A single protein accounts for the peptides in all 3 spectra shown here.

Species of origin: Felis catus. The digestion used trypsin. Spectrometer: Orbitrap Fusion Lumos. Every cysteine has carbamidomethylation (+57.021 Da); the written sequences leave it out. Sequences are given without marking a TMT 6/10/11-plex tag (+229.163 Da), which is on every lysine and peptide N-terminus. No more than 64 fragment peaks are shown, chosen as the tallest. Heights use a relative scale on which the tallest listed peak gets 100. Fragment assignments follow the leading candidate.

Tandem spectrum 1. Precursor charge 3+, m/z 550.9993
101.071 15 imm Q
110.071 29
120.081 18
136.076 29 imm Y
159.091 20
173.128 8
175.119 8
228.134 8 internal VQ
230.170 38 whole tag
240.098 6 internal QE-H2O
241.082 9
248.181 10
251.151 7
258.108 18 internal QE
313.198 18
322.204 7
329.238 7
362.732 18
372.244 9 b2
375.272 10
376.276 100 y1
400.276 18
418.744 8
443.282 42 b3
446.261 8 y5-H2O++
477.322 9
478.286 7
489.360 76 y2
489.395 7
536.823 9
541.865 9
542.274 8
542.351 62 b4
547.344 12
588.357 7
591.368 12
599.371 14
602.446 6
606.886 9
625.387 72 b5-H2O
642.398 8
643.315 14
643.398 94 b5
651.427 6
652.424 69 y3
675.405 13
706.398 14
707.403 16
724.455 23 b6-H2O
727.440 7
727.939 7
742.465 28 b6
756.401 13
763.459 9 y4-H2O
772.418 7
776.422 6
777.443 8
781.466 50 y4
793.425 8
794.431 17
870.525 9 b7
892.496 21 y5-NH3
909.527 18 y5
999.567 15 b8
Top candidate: AAAVTVQEYLK [0.99]
Apparently also in the isolation window: TFLDSVLTTHER, charge 3, m/z 549.97; its peaks: y1 (175.119); b2 (478.286); b3 (591.368); y5 (643.315); b4 (706.398); y6 (756.401); b5 (793.425)

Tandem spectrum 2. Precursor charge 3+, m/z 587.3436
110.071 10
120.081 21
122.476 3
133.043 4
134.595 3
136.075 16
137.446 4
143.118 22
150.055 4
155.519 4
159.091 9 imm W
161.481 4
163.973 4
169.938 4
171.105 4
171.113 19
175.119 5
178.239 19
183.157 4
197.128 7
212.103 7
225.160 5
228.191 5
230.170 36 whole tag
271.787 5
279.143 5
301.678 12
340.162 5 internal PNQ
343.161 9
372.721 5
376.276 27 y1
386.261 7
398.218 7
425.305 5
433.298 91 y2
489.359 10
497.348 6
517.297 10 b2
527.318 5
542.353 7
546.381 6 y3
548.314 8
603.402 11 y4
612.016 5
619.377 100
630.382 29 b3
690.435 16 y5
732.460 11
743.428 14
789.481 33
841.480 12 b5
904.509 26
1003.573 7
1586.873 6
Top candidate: WTLPNQTSGLGK [0.99]

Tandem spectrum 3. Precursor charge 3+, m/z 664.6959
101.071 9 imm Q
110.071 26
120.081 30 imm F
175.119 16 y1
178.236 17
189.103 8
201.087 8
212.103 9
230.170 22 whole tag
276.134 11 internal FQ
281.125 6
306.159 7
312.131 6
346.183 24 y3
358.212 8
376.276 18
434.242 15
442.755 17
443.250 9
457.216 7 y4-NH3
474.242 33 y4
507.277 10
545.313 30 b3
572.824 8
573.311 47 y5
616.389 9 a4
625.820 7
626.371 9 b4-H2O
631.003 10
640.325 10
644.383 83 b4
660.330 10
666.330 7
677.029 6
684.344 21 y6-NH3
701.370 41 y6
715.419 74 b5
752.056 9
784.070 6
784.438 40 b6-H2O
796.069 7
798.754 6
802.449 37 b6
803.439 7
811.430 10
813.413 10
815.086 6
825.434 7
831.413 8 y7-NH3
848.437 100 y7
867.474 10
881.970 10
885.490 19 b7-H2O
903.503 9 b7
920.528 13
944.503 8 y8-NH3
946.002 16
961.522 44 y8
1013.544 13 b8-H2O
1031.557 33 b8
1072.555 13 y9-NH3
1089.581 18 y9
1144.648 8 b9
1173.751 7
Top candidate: VESVASTQLFQVQGNR [0.99]

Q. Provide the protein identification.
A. Villin-1 (VIL1, A0ABI7YPH3).

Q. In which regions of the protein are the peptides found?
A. WTLPNQTSGLGK (349-360), VESVASTQLFQVQGNR (509-524), AAAVTVQEYLK (673-683).

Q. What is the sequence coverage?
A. The sequence coverage is 39 of 827 residues, equal to 5%.